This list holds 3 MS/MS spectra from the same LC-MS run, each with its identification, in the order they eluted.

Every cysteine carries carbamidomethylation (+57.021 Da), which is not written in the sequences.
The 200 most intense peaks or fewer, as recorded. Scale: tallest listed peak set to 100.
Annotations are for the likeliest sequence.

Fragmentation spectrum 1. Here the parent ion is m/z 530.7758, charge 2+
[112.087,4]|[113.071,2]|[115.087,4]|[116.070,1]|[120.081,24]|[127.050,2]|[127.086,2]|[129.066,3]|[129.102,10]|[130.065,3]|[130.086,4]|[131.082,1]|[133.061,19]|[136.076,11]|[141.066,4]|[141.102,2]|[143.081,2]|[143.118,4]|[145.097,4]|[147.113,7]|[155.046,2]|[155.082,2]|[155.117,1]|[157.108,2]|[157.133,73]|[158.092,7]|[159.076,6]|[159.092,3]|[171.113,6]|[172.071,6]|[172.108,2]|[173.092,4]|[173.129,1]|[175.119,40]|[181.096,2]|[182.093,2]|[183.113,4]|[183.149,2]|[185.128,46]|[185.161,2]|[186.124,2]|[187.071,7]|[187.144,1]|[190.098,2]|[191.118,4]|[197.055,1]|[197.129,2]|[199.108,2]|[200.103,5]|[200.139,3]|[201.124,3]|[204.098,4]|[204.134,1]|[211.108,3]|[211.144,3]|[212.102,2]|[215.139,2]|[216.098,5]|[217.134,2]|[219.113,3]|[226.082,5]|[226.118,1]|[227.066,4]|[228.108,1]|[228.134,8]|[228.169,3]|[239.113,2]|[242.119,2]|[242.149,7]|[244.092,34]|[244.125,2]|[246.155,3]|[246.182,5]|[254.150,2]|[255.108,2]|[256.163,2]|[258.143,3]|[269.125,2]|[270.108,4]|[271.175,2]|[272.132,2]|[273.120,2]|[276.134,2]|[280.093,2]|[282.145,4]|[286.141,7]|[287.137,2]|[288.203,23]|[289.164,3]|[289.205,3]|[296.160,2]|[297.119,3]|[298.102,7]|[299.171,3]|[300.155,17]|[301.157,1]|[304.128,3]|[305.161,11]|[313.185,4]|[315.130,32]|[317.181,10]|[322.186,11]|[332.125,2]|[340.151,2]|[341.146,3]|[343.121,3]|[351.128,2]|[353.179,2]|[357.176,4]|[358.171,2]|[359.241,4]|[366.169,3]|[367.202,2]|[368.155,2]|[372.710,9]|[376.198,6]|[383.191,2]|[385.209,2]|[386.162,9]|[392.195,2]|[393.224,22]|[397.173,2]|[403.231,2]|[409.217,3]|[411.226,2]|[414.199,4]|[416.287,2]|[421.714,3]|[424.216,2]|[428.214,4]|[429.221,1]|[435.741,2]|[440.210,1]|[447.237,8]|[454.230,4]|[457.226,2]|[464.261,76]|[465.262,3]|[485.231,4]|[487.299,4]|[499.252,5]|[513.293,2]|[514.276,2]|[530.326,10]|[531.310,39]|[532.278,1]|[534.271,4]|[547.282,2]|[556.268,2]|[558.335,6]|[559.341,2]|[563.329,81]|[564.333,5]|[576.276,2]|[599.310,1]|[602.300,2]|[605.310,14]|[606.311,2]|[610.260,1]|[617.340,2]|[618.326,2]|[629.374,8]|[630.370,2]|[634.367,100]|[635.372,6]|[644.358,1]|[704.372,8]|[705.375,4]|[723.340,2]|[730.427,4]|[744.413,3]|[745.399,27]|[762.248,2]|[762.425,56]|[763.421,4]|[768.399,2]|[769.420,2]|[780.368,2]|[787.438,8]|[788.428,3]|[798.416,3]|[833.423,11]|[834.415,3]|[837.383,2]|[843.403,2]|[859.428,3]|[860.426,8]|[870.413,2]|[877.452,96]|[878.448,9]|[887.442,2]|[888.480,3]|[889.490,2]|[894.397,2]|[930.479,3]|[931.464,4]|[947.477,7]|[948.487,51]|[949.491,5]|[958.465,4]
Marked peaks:
| m/z | ion |
|---|---|
| 112.09 | R-NH3 immonium |
| 157.11 | y1-H2O |
| 158.09 | y1-NH3 |
| 175.12 | y1 |
| 200.14 | a2 |
| 211.11 | b2-NH3 |
| 228.13 | b2 |
| 271.18 | y2-NH3 |
| 288.20 | y2 |
| 289.21 | y2 isotope |
| 340.15 | b3-NH3 |
| 357.18 | b3 |
| 403.23 | y3 |
| 534.27 | y4 |
| 605.31 | y5 |
| 606.31 | y5 isotope |
| 704.37 | y6 |
| 705.38 | y6 isotope |
| 833.42 | y7 |
| 947.48 | y8 |
Candidate peptides: {"INEVAMDLR": "good, 90%"}
Modifications: none | Cleavages seen: 8 of 8 | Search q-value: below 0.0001
Probable co-eluting peptide: LADQAVAAFR/2 at m/z 531.29, with b2 185.13, b3 300.16, y2 322.19, y3 393.22, b4 428.21, y4 464.26, b5 499.25, y5 563.33, y6 634.37, y7 762.43, y8 877.45, y9 948.49

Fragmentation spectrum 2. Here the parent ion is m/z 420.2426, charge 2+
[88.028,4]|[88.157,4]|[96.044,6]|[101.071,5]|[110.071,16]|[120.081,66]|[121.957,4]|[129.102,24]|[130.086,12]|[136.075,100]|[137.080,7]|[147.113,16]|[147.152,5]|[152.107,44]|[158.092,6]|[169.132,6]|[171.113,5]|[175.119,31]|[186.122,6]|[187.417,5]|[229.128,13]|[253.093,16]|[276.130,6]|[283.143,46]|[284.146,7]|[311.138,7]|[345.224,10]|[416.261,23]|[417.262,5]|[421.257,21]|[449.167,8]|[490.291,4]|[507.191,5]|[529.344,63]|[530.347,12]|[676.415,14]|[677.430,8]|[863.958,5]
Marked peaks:
| m/z | ion |
|---|---|
| 120.08 | F immonium |
| 136.08 | Y immonium |
| 137.08 | Y immonium isotope |
| 158.09 | y1-NH3 |
| 171.11 | internal-AV |
| 175.12 | y1 |
| 229.13 | y2-NH3 |
| 283.14 | a2 |
| 284.15 | a2 isotope |
| 311.14 | b2 |
| 345.22 | y3 |
| 416.26 | y4 |
| 417.26 | y4 isotope |
| 529.34 | y5 |
| 530.35 | y5 isotope |
| 676.42 | y6 |
Candidate peptides: {"YFLAVAR": "firm, 99%"}
Modifications: none | Cleavages seen: 5 of 6 | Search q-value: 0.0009

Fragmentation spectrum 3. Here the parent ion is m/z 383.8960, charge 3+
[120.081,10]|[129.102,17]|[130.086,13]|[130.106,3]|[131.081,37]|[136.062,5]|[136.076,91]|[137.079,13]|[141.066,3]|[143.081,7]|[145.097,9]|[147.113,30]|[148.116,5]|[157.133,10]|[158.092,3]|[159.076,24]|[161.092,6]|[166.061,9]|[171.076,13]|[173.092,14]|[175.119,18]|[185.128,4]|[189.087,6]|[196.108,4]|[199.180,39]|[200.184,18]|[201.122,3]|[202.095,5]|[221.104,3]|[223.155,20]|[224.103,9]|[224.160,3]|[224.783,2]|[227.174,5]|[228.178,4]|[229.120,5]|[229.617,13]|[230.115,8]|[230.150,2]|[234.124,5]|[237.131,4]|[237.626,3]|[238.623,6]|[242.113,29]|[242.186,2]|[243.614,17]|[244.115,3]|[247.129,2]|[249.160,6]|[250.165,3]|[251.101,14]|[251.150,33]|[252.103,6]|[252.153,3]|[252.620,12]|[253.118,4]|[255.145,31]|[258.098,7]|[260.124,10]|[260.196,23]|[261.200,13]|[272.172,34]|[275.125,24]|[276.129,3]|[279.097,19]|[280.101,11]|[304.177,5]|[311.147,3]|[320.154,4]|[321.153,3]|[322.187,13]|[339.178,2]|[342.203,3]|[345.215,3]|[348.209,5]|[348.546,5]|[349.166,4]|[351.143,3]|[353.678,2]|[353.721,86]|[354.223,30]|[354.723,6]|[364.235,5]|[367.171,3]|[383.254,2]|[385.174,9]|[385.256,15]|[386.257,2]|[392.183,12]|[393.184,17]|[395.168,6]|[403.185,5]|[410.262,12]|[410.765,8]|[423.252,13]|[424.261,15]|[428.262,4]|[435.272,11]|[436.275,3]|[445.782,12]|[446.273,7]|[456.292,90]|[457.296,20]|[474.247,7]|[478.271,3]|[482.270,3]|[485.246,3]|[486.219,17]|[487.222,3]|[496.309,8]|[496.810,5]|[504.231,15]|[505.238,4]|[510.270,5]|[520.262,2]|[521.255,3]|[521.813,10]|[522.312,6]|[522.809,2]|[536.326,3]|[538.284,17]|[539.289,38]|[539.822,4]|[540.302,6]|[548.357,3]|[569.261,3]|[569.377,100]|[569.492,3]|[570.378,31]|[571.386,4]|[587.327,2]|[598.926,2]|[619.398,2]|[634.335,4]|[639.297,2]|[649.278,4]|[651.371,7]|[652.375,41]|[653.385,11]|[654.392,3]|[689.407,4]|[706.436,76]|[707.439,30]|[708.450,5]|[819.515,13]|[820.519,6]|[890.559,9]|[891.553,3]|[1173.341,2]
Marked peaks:
| m/z | ion |
|---|---|
| 131.08 | a2 |
| 141.07 | b2-H2O |
| 145.10 | internal-TA-CO |
| 157.13 | internal-AI-CO |
| 158.09 | y1-NH3 |
| 159.08 | b2 |
| 161.09 | internal-ST-CO |
| 171.08 | internal-ST-H2O |
| 173.09 | internal-TA |
| 175.12 | y1 |
| 185.13 | internal-AI |
| 189.09 | internal-ST |
| 223.16 | internal-IH-CO |
| 224.16 | internal-IH-CO isotope |
| 242.11 | b3-H2O |
| 251.15 | internal-IH |
| 252.15 | internal-IH isotope |
| 255.15 | y2-NH3 |
| 260.12 | b3 |
| 272.17 | y2 |
| 322.19 | internal-AIH |
| 353.72 | y6^2 |
| 354.22 | y6^2 isotope |
| 354.72 | y6^2 2nd isotope |
| 364.24 | internal-IHL |
| 410.26 | y7^2 |
| 410.77 | y7^2 isotope |
| 435.27 | internal-AIHL |
| 436.28 | internal-AIHL isotope |
| 445.78 | y8^2 |
| 456.29 | y4 |
| 457.30 | y4 isotope |
| 496.31 | y9^2 |
| 496.81 | y9^2 isotope |
| 539.82 | y10^2 |
| 569.38 | y5 |
| 570.38 | y5 isotope |
| 571.39 | y5 2nd isotope |
| 689.41 | y6-NH3 |
| 706.44 | y6 |
| 707.44 | y6 isotope |
| 819.52 | y7 |
| 820.52 | y7 isotope |
| 890.56 | y8 |
Candidate peptides: {"ASTAIHLAIPR": "firm, 99%"}
Modifications: none | Cleavages seen: 9 of 10 | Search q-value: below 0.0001

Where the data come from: Sampled organism(s): Cupriavidus metallidurans CH34. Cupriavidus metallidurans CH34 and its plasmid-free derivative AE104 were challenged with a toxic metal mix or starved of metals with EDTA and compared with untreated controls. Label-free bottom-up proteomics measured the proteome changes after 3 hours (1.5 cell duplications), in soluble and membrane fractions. Proteolytic enzyme: trypsin. Instrument: Orbitrap Exploris 480; fragmentation: HCD.